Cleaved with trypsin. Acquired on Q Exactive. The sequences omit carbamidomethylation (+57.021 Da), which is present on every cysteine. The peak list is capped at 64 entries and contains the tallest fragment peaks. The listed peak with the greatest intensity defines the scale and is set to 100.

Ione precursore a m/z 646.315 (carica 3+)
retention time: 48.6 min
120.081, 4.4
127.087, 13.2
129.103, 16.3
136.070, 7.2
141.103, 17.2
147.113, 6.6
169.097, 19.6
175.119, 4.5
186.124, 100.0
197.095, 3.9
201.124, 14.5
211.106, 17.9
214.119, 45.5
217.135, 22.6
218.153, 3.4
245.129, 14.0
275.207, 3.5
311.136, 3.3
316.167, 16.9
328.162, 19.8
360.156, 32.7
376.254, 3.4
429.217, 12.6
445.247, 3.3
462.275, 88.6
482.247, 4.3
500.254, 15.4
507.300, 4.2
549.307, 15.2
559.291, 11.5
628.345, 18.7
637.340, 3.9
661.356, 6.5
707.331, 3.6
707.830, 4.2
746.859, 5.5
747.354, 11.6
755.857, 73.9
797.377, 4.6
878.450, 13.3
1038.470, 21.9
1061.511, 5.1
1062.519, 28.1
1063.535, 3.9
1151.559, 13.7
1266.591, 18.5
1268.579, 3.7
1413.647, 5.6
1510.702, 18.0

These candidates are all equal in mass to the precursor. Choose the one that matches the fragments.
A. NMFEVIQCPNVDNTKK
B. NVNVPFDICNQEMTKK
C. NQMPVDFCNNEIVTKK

The answer is B.

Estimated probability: 99%
Ion assignments: F immonium = 120.081; y1-H2O = 129.103; y1 = 147.113; a2 = 186.124; b2-NH3 = 197.095; b2 = 214.119; int(PF-CO) = 217.135; int(PF) = 245.129; y2 = 275.207; b3-NH3 = 311.136; b3 = 328.162; int(PFD) = 360.156; y3 = 376.254; y4 = 507.300; y11^2 = 707.331; y11^2 isotope = 707.830; y12-H2O^2 = 746.859; y12-NH3^2 = 747.354; y12^2 = 755.857; y7 = 878.450; y8 = 1038.470; y9 = 1151.559; y10 = 1266.591; y11 = 1413.647; y12 = 1510.702